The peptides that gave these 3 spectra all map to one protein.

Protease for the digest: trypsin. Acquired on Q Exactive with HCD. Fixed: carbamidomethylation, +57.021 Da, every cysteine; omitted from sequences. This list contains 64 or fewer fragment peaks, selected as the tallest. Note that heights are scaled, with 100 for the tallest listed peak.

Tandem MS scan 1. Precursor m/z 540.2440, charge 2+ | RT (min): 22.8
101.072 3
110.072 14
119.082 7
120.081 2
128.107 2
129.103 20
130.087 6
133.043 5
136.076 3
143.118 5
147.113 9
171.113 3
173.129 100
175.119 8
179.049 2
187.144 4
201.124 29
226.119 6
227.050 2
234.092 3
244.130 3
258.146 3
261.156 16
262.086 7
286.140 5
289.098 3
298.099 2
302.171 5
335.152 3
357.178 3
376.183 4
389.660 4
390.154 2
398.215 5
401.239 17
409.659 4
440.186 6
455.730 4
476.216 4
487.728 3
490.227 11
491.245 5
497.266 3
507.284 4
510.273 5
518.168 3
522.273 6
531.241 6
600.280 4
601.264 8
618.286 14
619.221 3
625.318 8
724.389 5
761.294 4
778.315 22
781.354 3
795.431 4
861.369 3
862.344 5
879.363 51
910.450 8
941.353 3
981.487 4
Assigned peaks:
147.113: y1 +K
261.156: y2 +N
376.183: y3 +D
490.227: y4 +N
618.286: y5 +Q
778.315: y6 +C
389.660: y6++
879.363: y7 +T
440.186: y7++
201.124: b2 +SL
302.171: b3 +T
129.103: y1-H2O
130.087: y1-NH3
244.130: y2-NH3
600.280: y5-H2O
601.264: y5-NH3
761.294: y6-NH3
862.344: y7-NH3
487.728: y8-H2O++
173.129: a2
531.241: p-H2O++
234.092: TC-CO internal
262.086: TC internal
289.098: CQ internal
518.168: CQND internal
101.072: imm. Q
133.043: imm. C(cam)
Match: SLTCQNDNK (0.99)

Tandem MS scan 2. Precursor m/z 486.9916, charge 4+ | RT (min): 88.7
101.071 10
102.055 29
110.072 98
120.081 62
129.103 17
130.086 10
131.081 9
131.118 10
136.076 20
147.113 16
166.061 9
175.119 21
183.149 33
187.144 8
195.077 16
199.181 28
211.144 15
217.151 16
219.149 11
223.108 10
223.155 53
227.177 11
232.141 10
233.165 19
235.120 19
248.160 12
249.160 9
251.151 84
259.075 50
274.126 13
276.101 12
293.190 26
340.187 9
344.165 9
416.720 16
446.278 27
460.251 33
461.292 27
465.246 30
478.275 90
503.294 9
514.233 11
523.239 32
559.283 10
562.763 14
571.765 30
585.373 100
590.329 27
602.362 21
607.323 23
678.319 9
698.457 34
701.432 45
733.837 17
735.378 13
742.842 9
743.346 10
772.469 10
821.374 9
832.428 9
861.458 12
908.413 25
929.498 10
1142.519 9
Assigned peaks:
147.113: y1 +K
248.160: y2 +T
559.283: y5 +SSH
821.374: y7 +FD
908.413: y8 +S
523.239: y9++ +H
1142.519: y10 +P
571.765: y10++
678.319: y12++ +VN
742.842: y13++ +E
251.151: b2 +HL
461.292: b4 +PI
590.329: b5 +E
129.103: y1-H2O
130.086: y1-NH3
514.233: y9-H2O++
562.763: y10-H2O++
733.837: y13-H2O++
223.155: a2
340.187: PIE internal
102.055: imm. E
110.072: imm. H
120.081: imm. F
743.346: y13++ isotope
Match: HLPIEVNPHSFDSSHTK (0.90)

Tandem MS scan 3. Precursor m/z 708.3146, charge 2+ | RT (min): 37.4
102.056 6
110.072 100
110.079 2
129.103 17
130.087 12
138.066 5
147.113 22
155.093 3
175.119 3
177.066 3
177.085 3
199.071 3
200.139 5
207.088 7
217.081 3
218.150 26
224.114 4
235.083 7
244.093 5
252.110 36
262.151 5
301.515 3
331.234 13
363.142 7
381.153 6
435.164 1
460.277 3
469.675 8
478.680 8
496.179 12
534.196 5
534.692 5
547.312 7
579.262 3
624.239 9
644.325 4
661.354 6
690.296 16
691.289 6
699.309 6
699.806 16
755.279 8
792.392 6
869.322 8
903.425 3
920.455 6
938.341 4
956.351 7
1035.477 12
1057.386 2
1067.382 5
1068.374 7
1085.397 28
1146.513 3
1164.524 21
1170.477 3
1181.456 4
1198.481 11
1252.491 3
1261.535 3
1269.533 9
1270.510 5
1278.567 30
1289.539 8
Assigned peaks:
147.113: y1 +K
218.150: y2 +A
331.234: y3 +L
460.277: y4 +E
547.312: y5 +S
661.354: y6 +N
792.392: y7 +M
920.455: y8 +Q
1035.477: y9 +D
1164.524: y10 +E
1278.567: y11 +N
252.110: b2 +HN
381.153: b3 +E
496.179: b4 +D
624.239: b5 +Q
755.279: b6 +M
869.322: b7 +N
435.164: b7++
956.351: b8 +S
478.680: b8++
1085.397: b9 +E
1198.481: b10 +L
129.103: y1-H2O
130.087: y1-NH3
200.139: y2-H2O
644.325: y6-NH3
903.425: y8-NH3
1146.513: y10-H2O
1261.535: y11-NH3
235.083: b2-NH3
363.142: b3-H2O
938.341: b8-H2O
469.675: b8-H2O++
1067.382: b9-H2O
1068.374: b9-NH3
534.196: b9-H2O++
534.692: b9-NH3++
1181.456: b10-NH3
1252.491: b11-NH3
224.114: a2
699.309: p-H2O++
699.806: p-NH3++
199.071: SE-H2O internal
217.081: SE internal
244.093: NE internal
102.056: imm. E
110.072: imm. H
Match: HNEDQMNSELAK (0.99)

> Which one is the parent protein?
Activating signal cointegrator 1 complex subunit 3 (ascc3, F1NTD6, Gallus gallus).